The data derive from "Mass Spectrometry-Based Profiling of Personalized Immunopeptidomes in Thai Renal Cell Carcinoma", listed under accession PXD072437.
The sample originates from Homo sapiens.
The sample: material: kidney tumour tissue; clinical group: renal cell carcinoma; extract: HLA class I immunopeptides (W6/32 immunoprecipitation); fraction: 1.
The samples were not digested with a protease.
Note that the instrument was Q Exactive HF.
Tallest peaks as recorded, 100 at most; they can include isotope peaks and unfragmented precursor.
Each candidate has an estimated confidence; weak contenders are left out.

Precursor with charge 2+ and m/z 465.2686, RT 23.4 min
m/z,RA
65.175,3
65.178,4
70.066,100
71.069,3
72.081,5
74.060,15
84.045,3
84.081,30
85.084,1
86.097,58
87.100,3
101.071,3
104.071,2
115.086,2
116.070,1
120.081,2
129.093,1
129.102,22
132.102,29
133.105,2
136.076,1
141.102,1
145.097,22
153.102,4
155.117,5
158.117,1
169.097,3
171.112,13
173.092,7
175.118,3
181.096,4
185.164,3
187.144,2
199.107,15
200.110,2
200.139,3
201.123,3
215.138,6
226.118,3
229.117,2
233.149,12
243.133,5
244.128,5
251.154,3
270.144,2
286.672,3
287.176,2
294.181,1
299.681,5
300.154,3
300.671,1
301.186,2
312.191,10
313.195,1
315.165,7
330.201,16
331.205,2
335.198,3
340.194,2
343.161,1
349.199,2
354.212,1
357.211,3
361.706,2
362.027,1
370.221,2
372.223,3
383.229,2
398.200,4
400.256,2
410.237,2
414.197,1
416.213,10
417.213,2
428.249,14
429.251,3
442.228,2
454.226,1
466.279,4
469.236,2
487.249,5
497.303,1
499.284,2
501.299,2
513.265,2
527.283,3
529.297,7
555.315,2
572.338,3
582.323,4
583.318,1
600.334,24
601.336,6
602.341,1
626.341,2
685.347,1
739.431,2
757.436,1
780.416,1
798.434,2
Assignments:
132.102 y1
233.149 y2
330.201 y3
757.436 y7
173.092 b2
301.186 b3
416.213 b4
529.297 b5
600.334 b6
300.671 b6²⁺
349.199 b7²⁺
798.434 b8
215.138 y2-H2O
312.191 y3-H2O
383.229 y4-H2O
739.431 y7-H2O
370.221 y7-H2O²⁺
398.200 b4-H2O
582.323 b6-H2O
340.194 b7-H2O²⁺
74.060 a1
145.097 a2
501.299 a5
572.338 a6
141.102 int. AP-CO
169.097 int. AP
171.112 int. PT-CO
181.096 int. PT-H2O
199.107 int. PT
200.139 int. AK
201.123 int. DI-CO
229.117 int. DI
244.128 int. KD
270.144 int. APT
300.154 int. DIA
315.165 int. AKD
357.211 int. KDI
428.249 int. AKDI
70.066 immonium P
84.081 immonium K-NH3
86.097 immonium L/I
71.069 immonium P 13C
85.084 immonium K-NH3 13C
87.100 immonium L/I 13C
133.105 y1 13C
200.110 int. PT 13C
313.195 y3-H2O 13C
331.205 y3 13C
417.213 b4 13C
429.251 int. AKDI 13C
601.336 b6 13C
602.341 b6 13C2
Putative IDs:
* TAKDIAPTL [99%]
Calculated monoisotopic mass: 928.5229 Da
Mass error: -0.3 ppm
Cleavages seen: 7 of 8
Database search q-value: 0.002